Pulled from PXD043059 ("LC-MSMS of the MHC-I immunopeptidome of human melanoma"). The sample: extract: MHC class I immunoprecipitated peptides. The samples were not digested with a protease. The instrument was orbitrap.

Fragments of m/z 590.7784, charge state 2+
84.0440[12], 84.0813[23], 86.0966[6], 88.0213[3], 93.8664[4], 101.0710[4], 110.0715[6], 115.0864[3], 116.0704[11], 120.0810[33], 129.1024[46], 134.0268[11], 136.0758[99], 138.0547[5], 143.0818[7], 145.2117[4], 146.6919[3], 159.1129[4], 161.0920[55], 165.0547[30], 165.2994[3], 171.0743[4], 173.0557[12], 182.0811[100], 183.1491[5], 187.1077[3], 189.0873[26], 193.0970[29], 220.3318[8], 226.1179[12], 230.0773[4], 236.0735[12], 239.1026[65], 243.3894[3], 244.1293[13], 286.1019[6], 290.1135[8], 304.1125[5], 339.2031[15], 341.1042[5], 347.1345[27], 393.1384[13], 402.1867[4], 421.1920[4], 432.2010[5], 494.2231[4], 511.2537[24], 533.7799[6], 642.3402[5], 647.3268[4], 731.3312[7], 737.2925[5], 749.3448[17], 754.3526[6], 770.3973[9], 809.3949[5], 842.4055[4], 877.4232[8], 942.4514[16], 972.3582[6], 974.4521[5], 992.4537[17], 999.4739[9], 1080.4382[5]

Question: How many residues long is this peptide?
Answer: Residues: 11.

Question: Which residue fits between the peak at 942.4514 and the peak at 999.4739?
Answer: Peak-to-peak difference 57.0225; matches glycine (G), residue mass 57.0215.

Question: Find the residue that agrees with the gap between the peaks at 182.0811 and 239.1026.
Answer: The residue mass of glycine (G) is 57.0215, which matches the gap of 57.0215.

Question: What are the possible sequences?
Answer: TSDKPLQGDGY
Confidence: confident

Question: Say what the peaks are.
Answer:
m/z 84.0440: imm. Q-NH3
m/z 84.0813: imm. K-NH3
m/z 86.0966: imm. L/I
m/z 101.0710: imm. Q
m/z 136.0758: imm. Y
m/z 161.0920: a2
m/z 171.0743: b2-H2O
m/z 173.0557: internal GD
m/z 182.0811: y1
m/z 189.0873: b2
m/z 230.0773: internal GDG
m/z 239.1026: y2
m/z 244.1293: internal DK
m/z 286.1019: b3-H2O
m/z 304.1125: b3
m/z 339.2031: internal PLQ
m/z 393.1384: y4-H2O
m/z 432.2010: b4
m/z 511.2537: b5-H2O
m/z 642.3402: b6
m/z 731.3312: y7-H2O
m/z 749.3448: y7
m/z 770.3973: b7
m/z 942.4514: b9
m/z 974.4521: y9-H2O
m/z 992.4537: y9
m/z 999.4739: b10